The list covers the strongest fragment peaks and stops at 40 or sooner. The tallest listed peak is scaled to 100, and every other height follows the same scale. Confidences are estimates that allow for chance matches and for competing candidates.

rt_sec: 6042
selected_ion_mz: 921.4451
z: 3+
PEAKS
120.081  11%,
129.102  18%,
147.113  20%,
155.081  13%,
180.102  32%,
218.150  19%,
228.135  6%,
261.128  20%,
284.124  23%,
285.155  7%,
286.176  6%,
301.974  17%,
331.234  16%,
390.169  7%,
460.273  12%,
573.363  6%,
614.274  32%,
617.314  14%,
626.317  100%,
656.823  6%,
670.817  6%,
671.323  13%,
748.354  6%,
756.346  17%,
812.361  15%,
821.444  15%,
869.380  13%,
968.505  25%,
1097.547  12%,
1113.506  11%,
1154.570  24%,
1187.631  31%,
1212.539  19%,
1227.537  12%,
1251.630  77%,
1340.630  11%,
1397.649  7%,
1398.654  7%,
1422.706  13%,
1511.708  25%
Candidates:
1) LM[+15.9949]EGEHVGPFNLGNPGEFTM[+15.9949]LELAK	confident
Elemental formula: C122H188N30O39S2; Calculated monoisotopic mass: 2761.3091 Da; Backbone bonds with an ion: 18 of 24; Measured neutral mass: 2761.313 Da
Labelled peaks:
mz,ion
147.113,y(1)
218.150,y(2)
331.234,y(3)
460.273,y(4)
573.363,y(5)
821.444,y(7)
968.505,y(8)
1097.547,y(9)
1154.570,y(10)
1251.630,y(11)
626.317,y(11)^2
1422.706,y(13)
261.128,b(2)
390.169,b(3)
812.361,b(7)
869.380,b(8)
1113.506,b(10)
1227.537,b(11)
614.274,b(11)^2
1340.630,b(12)
670.817,b(12)^2
1397.649,b(13)
1511.708,b(14)
756.346,b(14)^2
129.102,y(1)-H2O
1187.631,y(11)-CH4SO
617.314,y(11)-H2O^2
155.081,int(GP)
228.135,int(NL)
284.124,int(PGE)
285.155,int(NLG)
120.081,Imm-F
1398.654,b(13)+i

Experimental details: The sample analysed here came from Arabidopsis thaliana. Experimental condition: strain: Columbia-0; genotype: wild type. Digest: trypsin. MS/MS on Q Exactive HF, fragmentation by HCD.